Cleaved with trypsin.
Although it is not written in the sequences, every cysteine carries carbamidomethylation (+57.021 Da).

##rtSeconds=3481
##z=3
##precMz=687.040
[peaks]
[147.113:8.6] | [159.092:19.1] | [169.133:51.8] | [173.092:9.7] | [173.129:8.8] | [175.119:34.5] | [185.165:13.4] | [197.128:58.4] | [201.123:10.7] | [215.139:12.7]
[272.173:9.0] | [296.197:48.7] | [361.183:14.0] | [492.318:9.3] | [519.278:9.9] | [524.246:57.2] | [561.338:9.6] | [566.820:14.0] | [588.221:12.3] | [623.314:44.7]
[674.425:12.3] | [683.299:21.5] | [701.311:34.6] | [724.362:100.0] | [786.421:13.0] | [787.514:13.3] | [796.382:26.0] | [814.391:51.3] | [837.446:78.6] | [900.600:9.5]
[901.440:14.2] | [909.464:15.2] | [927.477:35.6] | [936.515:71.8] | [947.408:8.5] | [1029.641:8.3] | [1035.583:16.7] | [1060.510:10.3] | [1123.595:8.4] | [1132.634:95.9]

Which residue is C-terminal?
Arginine (R)

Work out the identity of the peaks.
175.119 -> y1 +R, 361.183 -> y3 +AD, 524.246 -> y4 +Y, 623.314 -> y5 +V, 724.362 -> y6 +T, 837.446 -> y7 +I, 936.515 -> y8 +V, 1035.583 -> y9 +V, 1132.634 -> y10 +P, 566.820 -> y10++, 173.092 -> b2 +TA, 588.221 -> b6, 701.311 -> b7 +L, 814.391 -> b8 +I, 927.477 -> b9 +I, 1123.595 -> b11 +PV, 683.299 -> b7-H2O, 796.382 -> b8-H2O, 909.464 -> b9-H2O, 169.133 -> int. PV-CO, 173.129 -> int. TV-CO, 197.128 -> int. PV, 201.123 -> int. TV, 215.139 -> int. IT, 296.197 -> int. PVV

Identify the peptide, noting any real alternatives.
TADQGDLIIPVVITVYADR
ID confidence: 0.99
Other contenders: none in contention

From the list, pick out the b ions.
b2, b6, b7, b8, b9 and b11.

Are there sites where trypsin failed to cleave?
No missed cleavages.

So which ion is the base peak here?
The ion y6 accounts for m/z 724.362: the last 6 residues (TVYADR), charge 1+.